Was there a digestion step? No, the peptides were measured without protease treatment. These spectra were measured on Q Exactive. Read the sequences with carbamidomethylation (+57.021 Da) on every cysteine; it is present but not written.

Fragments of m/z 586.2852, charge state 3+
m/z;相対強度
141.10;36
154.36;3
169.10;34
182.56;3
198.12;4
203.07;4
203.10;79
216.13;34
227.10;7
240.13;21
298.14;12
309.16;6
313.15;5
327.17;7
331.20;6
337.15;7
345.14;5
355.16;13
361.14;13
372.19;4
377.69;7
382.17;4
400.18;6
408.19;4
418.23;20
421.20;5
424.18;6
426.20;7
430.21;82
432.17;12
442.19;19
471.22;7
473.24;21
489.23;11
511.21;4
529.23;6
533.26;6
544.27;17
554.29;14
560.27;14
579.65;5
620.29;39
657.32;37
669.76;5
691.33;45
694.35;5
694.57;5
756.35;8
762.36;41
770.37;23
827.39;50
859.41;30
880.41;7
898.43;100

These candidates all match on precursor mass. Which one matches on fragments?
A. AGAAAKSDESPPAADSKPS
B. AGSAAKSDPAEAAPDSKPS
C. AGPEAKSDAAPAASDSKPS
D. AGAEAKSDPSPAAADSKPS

C fits best. How many b and y ions match? 4 for A, 4 for B, 15 for C and 6 for D.

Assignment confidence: very high
Ion assignments:
* 203.10 = y2
* 331.20 = y3
* 418.23 = y4
* 533.26 = y5
* 620.29 = y6
* 691.33 = y7
* 762.36 = y8
* 859.41 = y9
* 430.21 = y9^2
* 355.16 = b4
* 426.20 = b5
* 554.29 = b6
* 756.35 = b8
* 827.39 = b9
* 898.43 = b10
* 421.20 = y9-H2O^2
* 657.32 = y14-H2O^2
* 337.15 = b4-H2O
* 408.19 = b5-H2O
* 880.41 = b10-H2O
* 489.23 = b11-H2O^2
* 198.12 = a3
* 327.17 = a4
* 141.10 = internal-AP-CO
* 169.10 = internal-AP
* 203.07 = internal-SD
* 216.13 = internal-KS
* 227.10 = internal-PE
* 240.13 = internal-AAP
* 298.14 = internal-PEA
* 345.14 = internal-SDAA
* 361.14 = internal-ASDS
* 442.19 = internal-PAASD
* 529.23 = internal-PAASDS